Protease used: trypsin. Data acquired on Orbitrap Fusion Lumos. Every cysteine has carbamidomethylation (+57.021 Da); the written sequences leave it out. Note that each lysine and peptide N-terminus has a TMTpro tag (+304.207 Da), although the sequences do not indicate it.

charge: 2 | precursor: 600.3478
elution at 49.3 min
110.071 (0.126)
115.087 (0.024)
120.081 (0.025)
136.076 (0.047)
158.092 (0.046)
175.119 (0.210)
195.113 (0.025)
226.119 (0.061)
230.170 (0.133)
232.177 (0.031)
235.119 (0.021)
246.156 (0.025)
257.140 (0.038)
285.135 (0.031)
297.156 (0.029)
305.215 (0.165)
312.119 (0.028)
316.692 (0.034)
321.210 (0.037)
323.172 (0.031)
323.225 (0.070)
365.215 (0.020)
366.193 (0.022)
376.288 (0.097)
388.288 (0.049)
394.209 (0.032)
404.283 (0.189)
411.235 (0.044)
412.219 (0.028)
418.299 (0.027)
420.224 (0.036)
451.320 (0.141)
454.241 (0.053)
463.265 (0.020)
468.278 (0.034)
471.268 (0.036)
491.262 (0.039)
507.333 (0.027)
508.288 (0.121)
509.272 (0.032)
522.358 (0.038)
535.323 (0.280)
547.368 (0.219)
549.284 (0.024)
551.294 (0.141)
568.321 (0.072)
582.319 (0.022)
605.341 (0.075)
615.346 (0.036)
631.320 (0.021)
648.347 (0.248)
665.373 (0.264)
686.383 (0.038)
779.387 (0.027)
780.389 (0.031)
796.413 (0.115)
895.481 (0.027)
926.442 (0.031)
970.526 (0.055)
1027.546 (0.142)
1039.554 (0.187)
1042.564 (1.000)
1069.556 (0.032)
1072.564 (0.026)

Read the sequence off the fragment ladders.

Taking the precursor at m/z 600.3478 with its charge of 2+, we get a neutral mass of 1198.681 Da.

Beginning at water plus a proton (19.018), read the y ions from the C-terminus:
y1 175.119: +156.101 = R
y2 246.156: +71.037 = A
y4 471.268: +225.112 = tentatively P + Q, order unknown
y5 568.321: +97.053 = P
y6 665.373: +97.052 = P
y7 796.413: +131.040 = M
Delta (MH+ - last y): 403.28 = V with the terminal +304.21

b series, read from the N-terminus, starting from a proton (1.007):
b1 404.283: +403.276 = V with the terminal +304.21
b2 535.323: +131.040 = M

Together the steps give VMPP[225.112]AR, with each open stretch written as its mass.

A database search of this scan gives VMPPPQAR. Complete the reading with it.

225.112 Da is PQ, whose residues add up to 225.111.
Its calculated mass is 1198.682 Da, and the precursor gives 1198.681.

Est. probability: 99%
Marked peaks: 158.092: y1-NH3, 175.119: y1, 246.156: y2, 297.156: internal-PQA, 305.215: tag ion, 323.172: internal-PPQ, 376.288: a1, 394.209: internal-PPQA, 404.283: b1, 420.224: internal-PPPQ, 454.241: y4-NH3, 471.268: y4, 491.262: internal-PPPQA, 507.333: a2, 535.323: b2, 551.294: y5-NH3, 568.321: y5, 648.347: y6-NH3, 665.373: y6, 779.387: y7-NH3, 796.413: y7